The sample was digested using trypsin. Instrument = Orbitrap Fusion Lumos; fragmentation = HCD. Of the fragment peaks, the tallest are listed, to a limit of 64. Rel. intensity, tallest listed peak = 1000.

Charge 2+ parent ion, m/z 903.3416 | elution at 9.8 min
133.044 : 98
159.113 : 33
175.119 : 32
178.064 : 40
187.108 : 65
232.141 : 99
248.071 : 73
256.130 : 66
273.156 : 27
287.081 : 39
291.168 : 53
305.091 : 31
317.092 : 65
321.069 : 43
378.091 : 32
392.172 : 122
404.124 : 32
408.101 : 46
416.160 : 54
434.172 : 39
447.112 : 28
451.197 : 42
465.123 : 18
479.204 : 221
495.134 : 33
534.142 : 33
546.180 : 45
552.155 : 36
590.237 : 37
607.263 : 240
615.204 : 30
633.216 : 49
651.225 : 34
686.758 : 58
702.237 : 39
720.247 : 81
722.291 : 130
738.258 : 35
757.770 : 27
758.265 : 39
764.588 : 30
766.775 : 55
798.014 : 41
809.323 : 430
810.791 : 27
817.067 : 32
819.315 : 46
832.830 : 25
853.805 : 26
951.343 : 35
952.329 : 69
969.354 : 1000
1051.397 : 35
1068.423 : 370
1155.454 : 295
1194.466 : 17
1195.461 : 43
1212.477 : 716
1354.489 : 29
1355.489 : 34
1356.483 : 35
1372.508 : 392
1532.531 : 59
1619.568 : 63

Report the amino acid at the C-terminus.
Arginine, i.e. R.

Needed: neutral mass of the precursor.
The calculation (m/z − 1.00728) × 2 returns 1804.669 Da.

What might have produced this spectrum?
VSSC[Carbamidomethyl]C[Carbamidomethyl]GSVC[Carbamidomethyl]SDQSC[Carbamidomethyl]GR
How sure: almost certain, 99%
Competing matches: nothing close

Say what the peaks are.
y8 at 969.35; y11 at 1212.48; y7 at 809.32; y12 at 1372.51; y9 at 1068.42; y10 at 1155.45; y5 at 607.26; y4 at 479.20; y6 at 722.29; y3 at 392.17; y2 at 232.14; Imm-C(cam) at 133.04; b7-18 at 720.25; int(SC[Carbamidomethyl]) at 248.07; y8-17 at 952.33; b3-18 at 256.13; b2 at 187.11; y14 at 1619.57; y13 at 1532.53; y12^2 at 686.76; y13^2 at 766.78; b4-18 at 416.16; b6-18 at 633.22; int(SC[Carbamidomethyl]C[Carbamidomethyl]) at 408.10; b8-18 at 819.32; int(C[Carbamidomethyl]C[Carbamidomethyl]) at 321.07; int(C[Carbamidomethyl]GS-18) at 287.08; y13-17^2 at 758.27; b4 at 434.17; y5-17 at 590.24; y8-18 at 951.34; y9-17 at 1051.40; b7 at 738.26; y12-17 M+1 at 1356.48; b6 at 651.23; y12-17 at 1355.49; int(SSC[Carbamidomethyl]C[Carbamidomethyl]) at 495.13; a2 at 159.11; y1 at 175.12; int(C[Carbamidomethyl]C[Carbamidomethyl]G) at 378.09; int(C[Carbamidomethyl]GS) at 305.09; y12-18 at 1354.49; y13-18^2 at 757.77; y15^2 at 853.81; int(SC[Carbamidomethyl]C[Carbamidomethyl]G) at 465.12; y11-18 at 1194.47

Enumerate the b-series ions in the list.
b2, b4, b6 and b7.